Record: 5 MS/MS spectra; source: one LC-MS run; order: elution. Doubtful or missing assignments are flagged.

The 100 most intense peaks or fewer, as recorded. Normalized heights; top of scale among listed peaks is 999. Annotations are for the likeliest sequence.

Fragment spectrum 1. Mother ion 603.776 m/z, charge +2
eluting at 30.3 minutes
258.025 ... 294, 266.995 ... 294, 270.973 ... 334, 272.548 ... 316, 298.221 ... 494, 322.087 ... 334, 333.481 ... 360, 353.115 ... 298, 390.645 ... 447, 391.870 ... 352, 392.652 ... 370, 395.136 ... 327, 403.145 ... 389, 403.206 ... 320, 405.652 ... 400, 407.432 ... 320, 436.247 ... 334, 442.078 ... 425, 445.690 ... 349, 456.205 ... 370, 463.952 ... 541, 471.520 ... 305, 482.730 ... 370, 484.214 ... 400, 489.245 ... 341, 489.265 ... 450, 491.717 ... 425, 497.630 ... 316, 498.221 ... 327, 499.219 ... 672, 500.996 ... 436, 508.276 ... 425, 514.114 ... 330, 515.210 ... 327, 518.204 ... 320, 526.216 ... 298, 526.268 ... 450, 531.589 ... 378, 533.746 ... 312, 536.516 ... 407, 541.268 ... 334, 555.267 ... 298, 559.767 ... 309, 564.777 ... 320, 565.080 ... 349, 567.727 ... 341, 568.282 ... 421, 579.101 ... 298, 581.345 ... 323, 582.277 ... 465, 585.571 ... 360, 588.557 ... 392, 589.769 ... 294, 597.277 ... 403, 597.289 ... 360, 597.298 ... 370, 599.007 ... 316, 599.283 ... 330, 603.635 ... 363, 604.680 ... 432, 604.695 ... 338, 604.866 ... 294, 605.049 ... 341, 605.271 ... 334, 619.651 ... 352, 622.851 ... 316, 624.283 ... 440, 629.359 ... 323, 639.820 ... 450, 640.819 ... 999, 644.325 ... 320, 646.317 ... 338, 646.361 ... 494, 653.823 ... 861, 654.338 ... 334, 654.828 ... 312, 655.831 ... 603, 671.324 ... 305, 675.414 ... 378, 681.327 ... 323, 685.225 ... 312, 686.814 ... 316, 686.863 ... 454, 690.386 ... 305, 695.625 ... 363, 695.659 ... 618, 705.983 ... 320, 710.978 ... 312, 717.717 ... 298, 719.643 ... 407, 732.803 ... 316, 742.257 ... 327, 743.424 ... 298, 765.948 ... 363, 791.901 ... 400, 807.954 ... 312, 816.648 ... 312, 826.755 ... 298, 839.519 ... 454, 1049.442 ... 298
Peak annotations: no assignments
Putative peptide: no peptide assigned

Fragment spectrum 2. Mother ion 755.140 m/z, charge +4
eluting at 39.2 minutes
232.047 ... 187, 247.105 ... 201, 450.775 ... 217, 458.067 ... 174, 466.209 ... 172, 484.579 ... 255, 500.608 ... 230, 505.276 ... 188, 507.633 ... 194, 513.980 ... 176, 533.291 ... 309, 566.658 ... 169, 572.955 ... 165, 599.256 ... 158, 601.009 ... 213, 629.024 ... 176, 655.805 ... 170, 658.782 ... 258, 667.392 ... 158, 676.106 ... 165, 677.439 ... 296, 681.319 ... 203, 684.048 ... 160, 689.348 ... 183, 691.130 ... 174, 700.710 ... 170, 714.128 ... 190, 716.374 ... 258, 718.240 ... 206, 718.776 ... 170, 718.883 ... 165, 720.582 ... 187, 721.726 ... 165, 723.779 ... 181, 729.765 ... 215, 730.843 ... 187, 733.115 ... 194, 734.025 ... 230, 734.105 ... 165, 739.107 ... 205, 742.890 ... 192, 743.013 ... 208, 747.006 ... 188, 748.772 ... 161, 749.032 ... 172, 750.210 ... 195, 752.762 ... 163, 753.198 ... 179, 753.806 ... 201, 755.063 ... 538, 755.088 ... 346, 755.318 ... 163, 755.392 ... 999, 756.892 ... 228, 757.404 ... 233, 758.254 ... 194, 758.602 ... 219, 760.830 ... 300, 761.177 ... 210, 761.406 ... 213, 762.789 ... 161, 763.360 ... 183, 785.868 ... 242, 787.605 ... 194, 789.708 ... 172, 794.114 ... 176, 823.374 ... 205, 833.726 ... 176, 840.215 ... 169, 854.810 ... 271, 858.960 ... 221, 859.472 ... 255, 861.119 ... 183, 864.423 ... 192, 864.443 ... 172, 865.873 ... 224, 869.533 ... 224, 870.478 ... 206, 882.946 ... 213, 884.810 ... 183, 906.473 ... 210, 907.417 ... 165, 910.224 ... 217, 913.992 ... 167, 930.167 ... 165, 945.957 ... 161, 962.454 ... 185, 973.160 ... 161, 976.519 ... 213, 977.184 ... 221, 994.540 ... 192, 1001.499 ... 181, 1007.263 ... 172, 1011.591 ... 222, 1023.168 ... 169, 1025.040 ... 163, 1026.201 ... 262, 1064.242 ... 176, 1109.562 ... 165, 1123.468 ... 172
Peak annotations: no assignments
Putative peptide: unassigned

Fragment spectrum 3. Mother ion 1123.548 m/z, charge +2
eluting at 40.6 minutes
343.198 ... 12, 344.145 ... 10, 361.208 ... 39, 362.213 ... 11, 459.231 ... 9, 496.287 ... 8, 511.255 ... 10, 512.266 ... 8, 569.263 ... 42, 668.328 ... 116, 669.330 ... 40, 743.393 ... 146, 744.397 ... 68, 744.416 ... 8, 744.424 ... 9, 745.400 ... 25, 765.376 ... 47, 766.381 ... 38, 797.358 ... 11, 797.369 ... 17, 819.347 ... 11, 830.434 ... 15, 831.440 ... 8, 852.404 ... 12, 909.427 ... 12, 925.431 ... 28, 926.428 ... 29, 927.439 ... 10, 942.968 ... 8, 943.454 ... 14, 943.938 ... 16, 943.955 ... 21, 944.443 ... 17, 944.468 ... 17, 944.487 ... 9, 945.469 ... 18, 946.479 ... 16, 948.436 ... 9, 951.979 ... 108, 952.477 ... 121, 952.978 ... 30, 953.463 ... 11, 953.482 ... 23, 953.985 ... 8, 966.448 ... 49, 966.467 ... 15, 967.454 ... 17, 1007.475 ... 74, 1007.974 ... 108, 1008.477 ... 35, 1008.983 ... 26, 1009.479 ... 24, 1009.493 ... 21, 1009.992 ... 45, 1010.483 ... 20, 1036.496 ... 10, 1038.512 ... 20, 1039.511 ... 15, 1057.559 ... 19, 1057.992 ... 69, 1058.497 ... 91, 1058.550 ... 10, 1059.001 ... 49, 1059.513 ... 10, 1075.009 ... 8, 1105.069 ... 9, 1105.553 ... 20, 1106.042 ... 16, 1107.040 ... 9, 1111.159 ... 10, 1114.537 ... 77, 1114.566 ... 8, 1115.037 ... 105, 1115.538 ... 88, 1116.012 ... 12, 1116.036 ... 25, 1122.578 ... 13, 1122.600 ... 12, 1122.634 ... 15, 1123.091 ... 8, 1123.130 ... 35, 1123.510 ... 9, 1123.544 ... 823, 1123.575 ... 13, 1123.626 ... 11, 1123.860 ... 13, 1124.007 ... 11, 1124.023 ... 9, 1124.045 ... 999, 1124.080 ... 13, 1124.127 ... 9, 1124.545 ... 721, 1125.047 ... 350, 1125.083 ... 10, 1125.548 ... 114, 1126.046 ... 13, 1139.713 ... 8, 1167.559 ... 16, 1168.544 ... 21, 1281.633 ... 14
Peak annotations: no assignments
Putative peptide: no confident match

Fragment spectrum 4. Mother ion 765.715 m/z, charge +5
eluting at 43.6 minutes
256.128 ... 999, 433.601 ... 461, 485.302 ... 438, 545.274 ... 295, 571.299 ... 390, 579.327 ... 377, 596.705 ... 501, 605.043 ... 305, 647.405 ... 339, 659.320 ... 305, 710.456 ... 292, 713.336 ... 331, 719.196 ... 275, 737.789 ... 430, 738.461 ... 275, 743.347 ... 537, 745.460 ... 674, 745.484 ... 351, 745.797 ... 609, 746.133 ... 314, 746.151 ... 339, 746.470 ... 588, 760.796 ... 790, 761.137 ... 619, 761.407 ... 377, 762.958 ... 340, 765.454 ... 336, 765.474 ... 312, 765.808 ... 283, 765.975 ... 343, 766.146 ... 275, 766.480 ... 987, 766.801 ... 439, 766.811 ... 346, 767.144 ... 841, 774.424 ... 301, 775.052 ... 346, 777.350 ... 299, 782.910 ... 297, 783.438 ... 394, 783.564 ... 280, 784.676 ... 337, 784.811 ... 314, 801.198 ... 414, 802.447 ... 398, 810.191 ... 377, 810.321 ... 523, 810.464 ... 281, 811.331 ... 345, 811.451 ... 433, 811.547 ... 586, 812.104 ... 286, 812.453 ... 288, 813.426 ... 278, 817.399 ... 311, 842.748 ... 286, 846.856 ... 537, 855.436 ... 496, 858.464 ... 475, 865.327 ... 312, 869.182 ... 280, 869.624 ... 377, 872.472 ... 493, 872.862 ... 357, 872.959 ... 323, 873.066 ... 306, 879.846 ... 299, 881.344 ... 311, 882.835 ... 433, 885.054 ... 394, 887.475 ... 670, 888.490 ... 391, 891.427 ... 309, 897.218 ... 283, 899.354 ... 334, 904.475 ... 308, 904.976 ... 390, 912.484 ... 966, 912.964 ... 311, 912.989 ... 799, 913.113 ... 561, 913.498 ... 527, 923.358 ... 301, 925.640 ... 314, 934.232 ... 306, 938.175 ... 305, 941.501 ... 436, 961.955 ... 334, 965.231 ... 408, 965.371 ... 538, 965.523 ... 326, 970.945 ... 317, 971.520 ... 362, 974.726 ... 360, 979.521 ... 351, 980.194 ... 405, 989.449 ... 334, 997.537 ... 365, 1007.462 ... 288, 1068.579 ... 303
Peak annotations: no assignments
Putative peptide: no reliable match

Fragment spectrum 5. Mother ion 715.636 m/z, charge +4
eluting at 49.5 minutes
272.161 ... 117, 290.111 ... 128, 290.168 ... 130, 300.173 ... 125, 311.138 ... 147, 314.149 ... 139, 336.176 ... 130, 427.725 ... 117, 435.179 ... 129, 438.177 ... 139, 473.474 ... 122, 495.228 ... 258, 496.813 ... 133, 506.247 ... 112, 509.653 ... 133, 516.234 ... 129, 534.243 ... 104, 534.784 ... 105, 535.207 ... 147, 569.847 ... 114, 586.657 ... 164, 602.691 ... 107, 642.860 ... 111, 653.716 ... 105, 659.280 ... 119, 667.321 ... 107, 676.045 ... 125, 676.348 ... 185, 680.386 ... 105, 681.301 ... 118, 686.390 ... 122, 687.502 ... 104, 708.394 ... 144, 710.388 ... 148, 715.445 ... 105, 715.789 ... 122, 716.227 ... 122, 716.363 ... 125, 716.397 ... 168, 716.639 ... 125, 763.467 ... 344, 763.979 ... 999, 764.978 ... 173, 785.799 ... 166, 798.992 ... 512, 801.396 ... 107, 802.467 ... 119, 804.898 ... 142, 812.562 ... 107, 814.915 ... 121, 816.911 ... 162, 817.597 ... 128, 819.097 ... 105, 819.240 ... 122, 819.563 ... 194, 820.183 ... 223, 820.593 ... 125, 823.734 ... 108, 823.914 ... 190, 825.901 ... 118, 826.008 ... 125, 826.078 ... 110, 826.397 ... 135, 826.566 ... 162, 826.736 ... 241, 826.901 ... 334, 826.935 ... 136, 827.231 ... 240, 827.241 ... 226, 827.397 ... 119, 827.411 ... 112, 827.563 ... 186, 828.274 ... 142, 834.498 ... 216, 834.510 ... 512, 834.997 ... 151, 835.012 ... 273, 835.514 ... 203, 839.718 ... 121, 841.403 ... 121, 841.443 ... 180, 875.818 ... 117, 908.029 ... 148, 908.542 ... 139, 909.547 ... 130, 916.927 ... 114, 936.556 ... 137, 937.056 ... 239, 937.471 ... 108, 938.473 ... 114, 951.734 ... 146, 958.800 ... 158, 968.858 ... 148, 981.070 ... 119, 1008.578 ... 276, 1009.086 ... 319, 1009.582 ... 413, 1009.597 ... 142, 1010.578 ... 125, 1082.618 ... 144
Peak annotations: no assignments
Putative peptide: no peptide assigned

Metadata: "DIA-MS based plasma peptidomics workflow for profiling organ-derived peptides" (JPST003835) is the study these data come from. organism=Mus musculus. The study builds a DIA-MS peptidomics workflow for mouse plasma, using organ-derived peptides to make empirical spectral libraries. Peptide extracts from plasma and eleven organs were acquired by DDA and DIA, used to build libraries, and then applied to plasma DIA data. Sample details: material: pancreas; extract: endogenous peptide extract. Digestion enzyme: none used. MS used: timsTOF HT.